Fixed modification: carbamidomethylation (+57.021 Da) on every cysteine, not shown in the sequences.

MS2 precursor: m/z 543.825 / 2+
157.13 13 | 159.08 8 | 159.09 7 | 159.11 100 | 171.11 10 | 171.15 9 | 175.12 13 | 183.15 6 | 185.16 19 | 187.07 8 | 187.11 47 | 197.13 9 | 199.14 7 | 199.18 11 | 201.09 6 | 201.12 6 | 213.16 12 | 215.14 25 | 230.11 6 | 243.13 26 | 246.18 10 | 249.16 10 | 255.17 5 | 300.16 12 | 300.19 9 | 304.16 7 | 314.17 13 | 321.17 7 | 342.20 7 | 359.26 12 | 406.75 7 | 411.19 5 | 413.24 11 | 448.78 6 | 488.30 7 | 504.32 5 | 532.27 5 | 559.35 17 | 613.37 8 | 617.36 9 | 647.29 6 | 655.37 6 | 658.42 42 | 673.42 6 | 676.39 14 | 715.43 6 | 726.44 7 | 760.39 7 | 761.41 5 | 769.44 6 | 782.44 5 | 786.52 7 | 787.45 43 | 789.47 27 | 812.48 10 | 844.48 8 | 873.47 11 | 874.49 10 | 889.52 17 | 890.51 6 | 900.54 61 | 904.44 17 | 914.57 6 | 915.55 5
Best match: SVLEVAELVK - 99%
Modifications: none | Explained intensity: 58% | Cleavages seen: 7 of 9 | Taxon: Aquifex aeolicus | Termini: one end was not made by the enzyme
Assigned peaks:
ion	m/z
y2	246.18
y3	359.26
y4	488.30
y5	559.35
y6	658.42
y7	787.45
y8	900.54
b2	187.11
b3	300.19
y7-H2O	769.44
a2	159.11
internal-VA	171.11
internal-VL-CO	185.16
internal-AE	201.09
internal-VL	213.16
internal-LE-CO	215.14
internal-LE	243.13
internal-EVA	300.16
internal-AEL	314.17
internal-VLE	342.20
internal-LEVA	413.24

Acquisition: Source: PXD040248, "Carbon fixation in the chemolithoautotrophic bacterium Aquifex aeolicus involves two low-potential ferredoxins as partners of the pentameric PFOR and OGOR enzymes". Species sampled: Aquifex aeolicus. The sample: strain: VF5; material: cells; medium: SME mineral medium with thiosulfate under H2/CO2; time: late exponential phase; extract: total protein extract (5% SDS), S-Trap digestion. Peptides were produced with trypsin as the protease. Recorded with HCD fragmentation (instrument: Q Exactive).